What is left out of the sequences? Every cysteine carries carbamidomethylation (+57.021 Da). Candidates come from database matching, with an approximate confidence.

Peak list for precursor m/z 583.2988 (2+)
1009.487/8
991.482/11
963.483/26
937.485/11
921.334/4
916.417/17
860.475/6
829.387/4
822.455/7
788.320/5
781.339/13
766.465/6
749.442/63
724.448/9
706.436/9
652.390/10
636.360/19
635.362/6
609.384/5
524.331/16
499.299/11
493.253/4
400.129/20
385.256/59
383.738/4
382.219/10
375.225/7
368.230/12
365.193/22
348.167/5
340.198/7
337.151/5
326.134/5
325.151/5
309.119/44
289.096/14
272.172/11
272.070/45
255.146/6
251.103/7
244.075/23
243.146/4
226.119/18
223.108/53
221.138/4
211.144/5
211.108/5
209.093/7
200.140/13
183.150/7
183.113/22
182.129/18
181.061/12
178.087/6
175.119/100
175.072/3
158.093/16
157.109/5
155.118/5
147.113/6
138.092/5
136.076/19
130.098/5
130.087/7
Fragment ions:
ion	m/z
y1	175.119
y3	385.256
y6	766.465
y6^2	383.738
b2	272.070
b3	400.129
b6	781.339
b8	991.482
y1-H2O	157.109
y1-NH3	158.093
y3-NH3	368.230
y4-NH3	524.331
y5-NH3	652.390
y6-NH3	749.442
y6-NH3^2	375.225
a2	244.075
a8	963.483
int PL-CO	183.150
int PL	211.144
int QP	226.119
int CQ	289.096
int PQR	382.219
Match: [-17.0265]-QCQPQRPLR
Probability correct: 95%
Mods: cyclisation to pyroglutamate on the N-terminus; Calculated mass: 1164.5822 Da; Precursor mass error: +0.7 ppm; Share of listed intensity explained: 53%; Source protein: Endosialin (CD248, A0A3Q2HA78); Position in protein: 93-101; Protein's organism: Equus caballus; Measured neutral mass: 1164.583 Da; Order not fixed by the main ion series: Q1-C2, P4-R6, P7-L8

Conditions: The biological material was derived from Equus caballus. Sample conditions: material: synovial fluid; health: osteochondrosis; extract: ProteoMiner low-abundance protein enrichment, on-bead tryptic digest. Digest: trypsin. Spectrometer: Q Exactive.